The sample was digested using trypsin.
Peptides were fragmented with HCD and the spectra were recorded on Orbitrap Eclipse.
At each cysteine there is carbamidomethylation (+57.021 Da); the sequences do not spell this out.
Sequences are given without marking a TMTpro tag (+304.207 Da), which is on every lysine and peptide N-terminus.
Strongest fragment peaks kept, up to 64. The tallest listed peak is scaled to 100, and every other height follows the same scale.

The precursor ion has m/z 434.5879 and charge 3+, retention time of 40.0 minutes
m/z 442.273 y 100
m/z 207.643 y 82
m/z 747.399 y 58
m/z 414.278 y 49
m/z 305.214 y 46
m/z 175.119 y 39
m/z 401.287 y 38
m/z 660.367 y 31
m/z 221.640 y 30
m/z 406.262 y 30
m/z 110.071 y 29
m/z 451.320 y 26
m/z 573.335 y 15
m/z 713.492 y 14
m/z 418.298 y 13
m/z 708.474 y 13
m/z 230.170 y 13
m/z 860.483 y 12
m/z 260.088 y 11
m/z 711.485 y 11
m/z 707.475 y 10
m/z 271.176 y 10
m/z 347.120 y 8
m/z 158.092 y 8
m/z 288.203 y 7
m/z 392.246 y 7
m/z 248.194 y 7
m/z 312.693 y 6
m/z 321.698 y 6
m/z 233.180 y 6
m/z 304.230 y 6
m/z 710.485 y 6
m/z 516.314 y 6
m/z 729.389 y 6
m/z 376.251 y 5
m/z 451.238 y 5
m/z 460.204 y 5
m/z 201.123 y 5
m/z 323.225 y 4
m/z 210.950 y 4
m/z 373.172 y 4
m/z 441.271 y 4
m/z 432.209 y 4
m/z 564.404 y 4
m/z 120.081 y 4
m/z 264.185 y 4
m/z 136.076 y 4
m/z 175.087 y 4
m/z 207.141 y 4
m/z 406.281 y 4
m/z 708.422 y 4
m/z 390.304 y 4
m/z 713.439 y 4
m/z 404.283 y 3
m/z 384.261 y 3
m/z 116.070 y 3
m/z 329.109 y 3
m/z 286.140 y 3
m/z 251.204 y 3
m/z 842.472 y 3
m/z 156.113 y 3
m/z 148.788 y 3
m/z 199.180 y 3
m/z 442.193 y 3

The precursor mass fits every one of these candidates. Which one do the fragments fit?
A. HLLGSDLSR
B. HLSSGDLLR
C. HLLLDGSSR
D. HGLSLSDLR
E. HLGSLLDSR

Result: B, HLSSGDLLR.

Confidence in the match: confident
Annotated peaks:
- 110.071: immonium H
- 158.092: y_1-NH3
- 175.119: y_1
- 201.123: internal LS
- 221.640: b_1++
- 260.088: internal SGD
- 271.176: y_2-NH3
- 286.140: internal GDL
- 288.203: y_2
- 305.214: whole tag
- 312.693: b_3-H2O++
- 321.698: b_3++
- 347.120: internal SSGD
- 373.172: internal SGDL
- 384.261: y_3-NH3
- 401.287: y_3
- 414.278: a_1
- 442.273: b_1
- 451.238: b_6++
- 516.314: y_4
- 573.335: y_5
- 660.367: y_6
- 729.389: y_7-H2O
- 747.399: y_7
- 842.472: y_8-H2O
- 860.483: y_8